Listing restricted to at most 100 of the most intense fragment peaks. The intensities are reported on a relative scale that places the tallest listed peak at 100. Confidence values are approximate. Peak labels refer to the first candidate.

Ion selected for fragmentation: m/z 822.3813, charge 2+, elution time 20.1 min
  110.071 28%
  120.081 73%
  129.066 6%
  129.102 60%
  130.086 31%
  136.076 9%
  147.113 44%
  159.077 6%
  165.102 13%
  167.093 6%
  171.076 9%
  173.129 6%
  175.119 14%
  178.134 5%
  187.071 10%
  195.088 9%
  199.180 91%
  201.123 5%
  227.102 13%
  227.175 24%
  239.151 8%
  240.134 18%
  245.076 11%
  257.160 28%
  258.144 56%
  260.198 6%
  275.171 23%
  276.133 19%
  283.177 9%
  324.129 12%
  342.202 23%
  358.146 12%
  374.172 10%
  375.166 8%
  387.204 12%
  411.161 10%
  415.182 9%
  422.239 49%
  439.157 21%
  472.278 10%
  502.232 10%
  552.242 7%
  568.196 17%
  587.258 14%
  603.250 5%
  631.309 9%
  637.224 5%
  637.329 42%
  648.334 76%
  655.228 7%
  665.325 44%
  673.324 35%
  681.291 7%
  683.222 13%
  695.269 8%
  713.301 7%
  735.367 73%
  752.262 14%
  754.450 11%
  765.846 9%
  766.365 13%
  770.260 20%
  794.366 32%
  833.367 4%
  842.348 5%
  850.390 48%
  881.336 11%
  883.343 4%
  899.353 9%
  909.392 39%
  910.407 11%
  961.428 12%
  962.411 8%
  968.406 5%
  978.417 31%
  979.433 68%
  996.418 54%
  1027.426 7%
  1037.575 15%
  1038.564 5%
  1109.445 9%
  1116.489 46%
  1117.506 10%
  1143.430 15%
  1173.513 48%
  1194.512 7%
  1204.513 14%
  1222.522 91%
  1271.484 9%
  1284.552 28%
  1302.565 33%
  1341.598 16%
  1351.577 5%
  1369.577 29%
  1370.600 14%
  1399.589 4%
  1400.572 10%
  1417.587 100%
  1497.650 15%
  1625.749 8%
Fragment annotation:
147.113	y1+
275.171	y2+
422.239	y3+
648.334	y5+
735.367	y6+
850.390	y7+
979.433	y8+
1116.489	y9+
1173.513	y10+
587.258	y10++
1302.565	y11+
1417.587	y12+
765.846	y13++
227.175	b2+
342.202	b3+
665.325	b6+
794.366	b7+
909.392	b8+
996.418	b9+
1222.522	b11+
1369.577	b12+
1497.650	b13+
129.102	y1-H2O+
130.086	y1-NH3+
257.160	y2-H2O+
258.144	y2-NH3+
631.309	y5-NH3+
833.367	y7-NH3+
961.428	y8-H2O+
962.411	y8-NH3+
1284.552	y11-H2O+
1400.572	y12-NH3+
978.417	b9-H2O+
1204.513	b11-H2O+
1351.577	b12-H2O+
199.180	a2+
637.329	a6+
1341.598	a12+
159.077	int EG-CO
167.093	int GH-CO
187.071	int EG
195.088	int GH
227.102	int PE
245.076	int DE
276.133	int FQ
324.129	int EGH
374.172	int PEF
415.182	int IDEG
439.157	int DEGH
502.232	int PEFQ
110.071	imm H
120.081	imm F
Interpretation: LIDEGHEDSPEFQK, 99%
Modified residues: none | Elemental formula: C71H106N18O27 | Monoisotopic mass: 1642.7475 Da | Precursor mass error: +0.3 ppm | Bonds covered: 12 of 13 | Residues the ladder does not order: P10-E11

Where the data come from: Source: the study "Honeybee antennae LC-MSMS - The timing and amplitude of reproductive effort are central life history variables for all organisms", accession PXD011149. Organism(s): Apis mellifera. Proteolysis: trypsin. MS instrument: Q Exactive.